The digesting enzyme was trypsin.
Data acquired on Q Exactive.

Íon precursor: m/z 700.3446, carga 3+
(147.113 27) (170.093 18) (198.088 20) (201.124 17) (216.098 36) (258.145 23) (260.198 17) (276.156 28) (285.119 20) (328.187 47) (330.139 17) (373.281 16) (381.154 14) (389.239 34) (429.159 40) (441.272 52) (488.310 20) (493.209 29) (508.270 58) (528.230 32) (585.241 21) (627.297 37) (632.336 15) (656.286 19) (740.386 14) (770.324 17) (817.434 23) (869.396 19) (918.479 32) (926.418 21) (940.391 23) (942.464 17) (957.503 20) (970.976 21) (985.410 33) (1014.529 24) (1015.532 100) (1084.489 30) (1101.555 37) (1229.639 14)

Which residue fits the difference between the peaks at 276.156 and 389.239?
Measured gap 113.083 versus residue mass 113.084: a match to leucine or isoleucine (L/I).

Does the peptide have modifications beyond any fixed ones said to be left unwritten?
Yes, record carbamidomethylation on the N-terminus.

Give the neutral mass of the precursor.
2098.012 Da. Working: subtract the proton mass 1.00728 from the m/z, then multiply by 3.

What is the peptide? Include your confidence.
#1 [Carbamidomethyl]-TGNAGFHQDVPTDDVVIEK | 0.85

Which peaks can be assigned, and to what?
* 147.113 = y(1)
* 198.088 = b(2)-18
* 216.098 = b(2)
* 258.145 = y(2)-18
* 276.156 = y(2)
* 330.139 = b(3)
* 381.154 = internal HQD
* 389.239 = y(3)
* 429.159 = internal PTDD
* 441.272 = internal VVIE
* 488.310 = y(4)
* 493.209 = b(9)^2
* 508.270 = y(9)^2
* 528.230 = internal PTDDV
* 627.297 = internal PTDDVV
* 817.434 = y(7)
* 918.479 = y(8)
* 942.464 = y(17)^2
* 970.976 = y(18)^2
* 985.410 = b(9)
* 1015.532 = y(9)
* 1084.489 = b(10)
* 1229.639 = y(11)

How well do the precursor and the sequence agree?
Calculation gives m/z 700.3395, hence an error of +7.3 ppm.

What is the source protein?
Peptidyl-prolyl cis-trans isomerase (C5615_29465, A0A2S8IFN3, Burkholderia cepacia), residues 141 to 159; it is shared, with other genes numbering 2.

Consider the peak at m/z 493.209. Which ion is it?
m/z 493.209, ion b(9)^2, the first 9 residues (TGNAGFHQD), charge 2+.

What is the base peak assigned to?
Ion: y(9). m/z: 1015.532. Corresponds to the last 9 residues (PTDDVVIEK), charge 1+.